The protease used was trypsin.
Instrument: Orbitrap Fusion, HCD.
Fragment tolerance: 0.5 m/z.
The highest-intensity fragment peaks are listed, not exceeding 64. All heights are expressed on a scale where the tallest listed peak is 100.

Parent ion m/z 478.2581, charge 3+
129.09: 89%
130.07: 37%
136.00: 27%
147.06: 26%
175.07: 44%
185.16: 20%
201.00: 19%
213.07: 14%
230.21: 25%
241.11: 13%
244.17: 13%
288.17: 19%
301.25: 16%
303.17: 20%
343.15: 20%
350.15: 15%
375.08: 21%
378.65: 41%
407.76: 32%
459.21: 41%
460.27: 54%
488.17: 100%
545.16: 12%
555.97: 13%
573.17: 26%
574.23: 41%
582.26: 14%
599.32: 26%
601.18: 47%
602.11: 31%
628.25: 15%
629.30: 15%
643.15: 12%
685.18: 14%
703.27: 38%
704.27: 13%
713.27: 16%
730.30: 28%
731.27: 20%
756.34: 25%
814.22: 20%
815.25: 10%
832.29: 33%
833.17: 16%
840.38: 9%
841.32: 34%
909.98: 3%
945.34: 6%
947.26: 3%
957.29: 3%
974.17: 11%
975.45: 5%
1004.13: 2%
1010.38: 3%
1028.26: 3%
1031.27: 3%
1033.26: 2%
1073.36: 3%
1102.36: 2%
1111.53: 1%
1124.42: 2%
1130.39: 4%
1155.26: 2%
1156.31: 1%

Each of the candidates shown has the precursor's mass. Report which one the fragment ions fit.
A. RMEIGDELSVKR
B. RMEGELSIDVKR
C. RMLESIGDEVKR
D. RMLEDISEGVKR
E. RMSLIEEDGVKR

RMSLIEEDGVKR, candidate E.

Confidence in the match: 0.99
Labelled peaks:
- a1, 129.09
- y1, 175.07
- y4 2+, 230.21
- b2 or y5 2+, 288.17
- b5 2+, 301.25
- y2, 303.17
- y6-H2O 2+, 343.15
- b3, 375.08
- y7-H2O 2+, 407.76
- y4, 459.21
- b4, 488.17
- y10 2+, 573.17
- y5, 574.23
- b5, 601.18
- y6, 703.27
- y6 13C, 704.27
- b6-NH3, 713.27
- b6, 730.30
- y7, 832.29
- y7 13C, 833.17
- b7-H2O, 841.32
- y8, 945.34
- b8-NH3, 957.29
- b9, 1031.27
- b10, 1130.39